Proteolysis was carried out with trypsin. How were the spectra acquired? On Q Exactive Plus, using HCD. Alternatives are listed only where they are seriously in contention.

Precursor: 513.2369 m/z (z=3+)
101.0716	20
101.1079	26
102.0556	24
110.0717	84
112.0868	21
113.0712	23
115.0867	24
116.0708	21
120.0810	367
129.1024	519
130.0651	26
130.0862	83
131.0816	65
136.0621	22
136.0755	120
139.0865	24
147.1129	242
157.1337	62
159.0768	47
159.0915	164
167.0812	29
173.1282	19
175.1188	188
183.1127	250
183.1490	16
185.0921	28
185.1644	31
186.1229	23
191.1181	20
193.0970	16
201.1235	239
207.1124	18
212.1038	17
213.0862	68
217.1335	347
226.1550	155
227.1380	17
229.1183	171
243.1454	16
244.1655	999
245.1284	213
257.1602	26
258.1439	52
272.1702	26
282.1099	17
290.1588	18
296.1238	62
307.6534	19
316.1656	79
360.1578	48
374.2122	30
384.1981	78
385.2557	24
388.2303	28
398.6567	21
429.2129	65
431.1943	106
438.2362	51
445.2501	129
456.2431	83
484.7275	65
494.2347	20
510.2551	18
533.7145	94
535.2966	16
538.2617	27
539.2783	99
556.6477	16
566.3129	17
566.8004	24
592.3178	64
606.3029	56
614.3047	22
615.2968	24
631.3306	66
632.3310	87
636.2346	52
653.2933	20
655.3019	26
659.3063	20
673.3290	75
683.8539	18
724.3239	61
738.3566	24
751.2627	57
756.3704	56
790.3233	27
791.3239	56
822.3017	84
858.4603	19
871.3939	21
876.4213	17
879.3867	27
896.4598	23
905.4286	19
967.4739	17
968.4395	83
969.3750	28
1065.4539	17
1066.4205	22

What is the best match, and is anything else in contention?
{"LDPFADGGKT[+79.9663]PDPK": "firm"}

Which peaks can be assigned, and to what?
{"244.1655": "y2", "129.1024": "y1-H2O", "120.0810": "immonium F", "147.1129": "y1", "201.1235": "a2", "229.1183": "b2", "226.1550": "y2-H2O", "431.1943": "y8-H2O++", "539.2783": "y5-H3PO4", "130.0862": "y1-NH3", "456.2431": "y4", "316.1656": "int. PFA", "606.3029": "y12-H3PO4++", "438.2362": "y4-H2O", "360.1578": "int. DPF", "879.3867": "y8", "101.1079": "immonium K", "655.3019": "y12++", "896.4598": "y9-H3PO4", "659.3063": "b6", "967.4739": "y10-H3PO4", "1065.4539": "y10", "227.1380": "y2-NH3", "243.1454": "int. GGK"}

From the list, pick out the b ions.
b2 and b6.

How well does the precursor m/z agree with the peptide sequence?
From the calculated m/z, 513.2360, an error of +1.8 ppm follows.

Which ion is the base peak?
Peak m/z 244.1655 -> y2: the last 2 residues (PK), charge 1+.